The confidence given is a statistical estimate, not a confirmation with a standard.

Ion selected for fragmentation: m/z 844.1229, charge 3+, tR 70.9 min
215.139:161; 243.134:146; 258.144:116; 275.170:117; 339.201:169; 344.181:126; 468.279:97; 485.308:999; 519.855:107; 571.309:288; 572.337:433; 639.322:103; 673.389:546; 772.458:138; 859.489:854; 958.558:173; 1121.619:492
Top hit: IETLNPIWNQSIYVSVTSPLQK
Est. probability: 0.99
Formula: C116H184N28O35; Theoretical neutral mass: 2529.3479 Da; Mass error: -0.4 ppm; Bond coverage: 11 of 21; Protein's organism: Saccharomyces cerevisiae
Peak annotations: 215.139 -> a2 | 243.134 -> b2 | 258.144 -> y2-NH3 | 275.170 -> y2 | 339.201 -> internal-PLQ | 344.181 -> b3 | 468.279 -> y4-NH3 | 485.308 -> y4 | 571.309 -> b5 | 572.337 -> y5 | 639.322 -> internal-PIWNQ | 673.389 -> y6 | 772.458 -> y7 | 859.489 -> y8 | 958.558 -> y9 | 1121.619 -> y10

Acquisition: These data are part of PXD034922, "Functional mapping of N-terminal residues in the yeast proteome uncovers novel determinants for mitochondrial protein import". Biological source: Saccharomyces cerevisiae. Sample conditions: strain: BY4741; material: cells; genotype: ARD1-protein A tagged; treatment: bait Ard1p (NatA); extract: IgG affinity purification of translating ribosomes (sel-TRAP). The digest was prepared with trypsin. Note that the data were acquired on Q Exactive with HCD fragmentation.